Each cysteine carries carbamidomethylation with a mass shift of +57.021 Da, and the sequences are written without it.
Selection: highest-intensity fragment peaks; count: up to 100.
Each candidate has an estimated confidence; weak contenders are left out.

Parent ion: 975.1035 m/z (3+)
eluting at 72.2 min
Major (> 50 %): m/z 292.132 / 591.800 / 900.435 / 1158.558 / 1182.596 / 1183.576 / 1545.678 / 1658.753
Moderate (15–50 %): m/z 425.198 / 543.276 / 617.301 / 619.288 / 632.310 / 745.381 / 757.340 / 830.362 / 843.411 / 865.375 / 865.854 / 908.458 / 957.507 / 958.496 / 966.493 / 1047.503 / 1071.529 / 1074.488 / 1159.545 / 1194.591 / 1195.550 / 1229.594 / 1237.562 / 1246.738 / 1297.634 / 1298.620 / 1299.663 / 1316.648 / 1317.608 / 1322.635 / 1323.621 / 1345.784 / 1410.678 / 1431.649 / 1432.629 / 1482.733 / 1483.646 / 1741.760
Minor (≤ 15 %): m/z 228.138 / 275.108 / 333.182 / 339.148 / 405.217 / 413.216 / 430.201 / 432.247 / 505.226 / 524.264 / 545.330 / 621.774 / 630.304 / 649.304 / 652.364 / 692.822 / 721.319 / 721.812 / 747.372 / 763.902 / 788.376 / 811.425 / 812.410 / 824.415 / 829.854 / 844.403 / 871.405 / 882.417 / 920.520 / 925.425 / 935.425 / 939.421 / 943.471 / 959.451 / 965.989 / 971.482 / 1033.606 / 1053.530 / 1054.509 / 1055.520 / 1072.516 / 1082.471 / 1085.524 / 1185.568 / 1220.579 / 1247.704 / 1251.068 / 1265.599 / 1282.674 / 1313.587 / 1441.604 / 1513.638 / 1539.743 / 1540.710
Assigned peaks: 413.216 -> y3; 617.301 -> y5; 843.411 -> y7; 900.435 -> y8; 1047.503 -> y9; 1194.591 -> y10; 1265.599 -> y11; 1322.635 -> y12; 425.198 -> b3; 935.425 -> b7; 1082.471 -> b8; 621.774 -> b9++; 1313.587 -> b10; 1441.604 -> b11; 721.319 -> b11++; 829.854 -> b13++; 865.375 -> b14++; 882.417 -> y8-H2O; 830.362 -> b13++ 13C
First choice: TWHPEHFFCAQCGAFFGPEGFHEK
Confidence: 90%
Mods: only the fixed ones
Elemental formula: C136H175N35O35S2
Precursor error: +15.6 ppm
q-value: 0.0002
Order not fixed by the main ion series: T1-H3, P4-F7, P18-E19, G20-F21, H22-K24

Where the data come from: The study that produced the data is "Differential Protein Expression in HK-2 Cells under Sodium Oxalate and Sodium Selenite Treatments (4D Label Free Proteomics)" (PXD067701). Sample from Homo sapiens. The sample: strain: HK-2; material: cells. Protein cleavage by trypsin. The mass spectrometer used was Q Exactive, with HCD as the fragmentation method.